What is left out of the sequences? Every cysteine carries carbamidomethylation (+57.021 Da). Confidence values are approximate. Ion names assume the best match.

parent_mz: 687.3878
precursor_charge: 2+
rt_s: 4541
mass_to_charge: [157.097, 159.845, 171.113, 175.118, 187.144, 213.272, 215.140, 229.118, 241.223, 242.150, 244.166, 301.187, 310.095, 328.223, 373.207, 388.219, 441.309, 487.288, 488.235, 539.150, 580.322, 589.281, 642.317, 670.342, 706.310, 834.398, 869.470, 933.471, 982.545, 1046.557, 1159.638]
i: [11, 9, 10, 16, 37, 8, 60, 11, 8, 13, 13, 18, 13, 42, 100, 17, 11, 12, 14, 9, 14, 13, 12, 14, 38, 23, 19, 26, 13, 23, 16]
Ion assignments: 187.144 -> a2 | 215.140 -> b2 | 328.223 -> b3 | 441.309 -> b4 | 580.322 -> y10²⁺ | 706.310 -> y6 | 834.398 -> y7 | 869.470 -> y8-CH4SO | 933.471 -> y8 | 1046.557 -> y9 | 1159.638 -> y10
Likeliest peptide: TLIIVKPDAM(+15.99)EK (high)
Chemical formula: C61H108N14O19S
Matched intensity: 48%
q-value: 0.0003
From protein: Nucleoside diphosphate kinase (ndk, O67528)
Residues: 6-17
Protein's organism: Aquifex aeolicus
Residues the ladder does not order: T1-L2, P7-K12

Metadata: The biological source of the sample is Aquifex aeolicus. Sample conditions: strain: VF5; material: cells; medium: SME mineral medium with thiosulfate under H2/CO2; time: late exponential phase; extract: total protein extract (5% SDS), S-Trap digestion. The sample was digested using trypsin. Instrument: Q Exactive (fragmentation by HCD).